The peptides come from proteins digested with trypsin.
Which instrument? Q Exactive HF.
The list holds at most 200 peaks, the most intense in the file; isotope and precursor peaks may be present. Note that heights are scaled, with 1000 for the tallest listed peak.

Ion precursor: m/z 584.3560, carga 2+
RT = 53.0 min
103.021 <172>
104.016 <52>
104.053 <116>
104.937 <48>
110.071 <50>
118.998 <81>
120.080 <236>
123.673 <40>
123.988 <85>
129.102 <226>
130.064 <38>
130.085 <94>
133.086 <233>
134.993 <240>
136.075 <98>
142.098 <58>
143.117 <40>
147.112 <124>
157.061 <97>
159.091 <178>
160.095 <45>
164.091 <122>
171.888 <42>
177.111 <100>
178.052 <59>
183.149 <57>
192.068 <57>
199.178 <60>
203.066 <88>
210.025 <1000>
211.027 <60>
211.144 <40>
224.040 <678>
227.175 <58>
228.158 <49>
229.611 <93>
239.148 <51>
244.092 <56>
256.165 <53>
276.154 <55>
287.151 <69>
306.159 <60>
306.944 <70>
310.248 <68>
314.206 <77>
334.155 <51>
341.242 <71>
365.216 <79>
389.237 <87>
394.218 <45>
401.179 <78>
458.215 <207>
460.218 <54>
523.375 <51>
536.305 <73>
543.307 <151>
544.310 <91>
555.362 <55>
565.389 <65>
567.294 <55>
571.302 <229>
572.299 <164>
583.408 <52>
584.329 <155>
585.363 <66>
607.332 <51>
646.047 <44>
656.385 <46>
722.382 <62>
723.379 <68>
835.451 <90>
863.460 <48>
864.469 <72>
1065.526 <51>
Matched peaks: none
Sequence: not identified
Precursor neutral mass: 1166.697 Da
Some peaks fit a peptide that may have been co-isolated: RGPM(ox)LLQDVWFLEK, 3+, precursor 583.31. Ions: 147.112 -> y1, 276.154 -> y2, 389.237 -> y3, 458.215 -> b4, 536.305 -> y4, 571.302 -> b5, 722.382 -> y5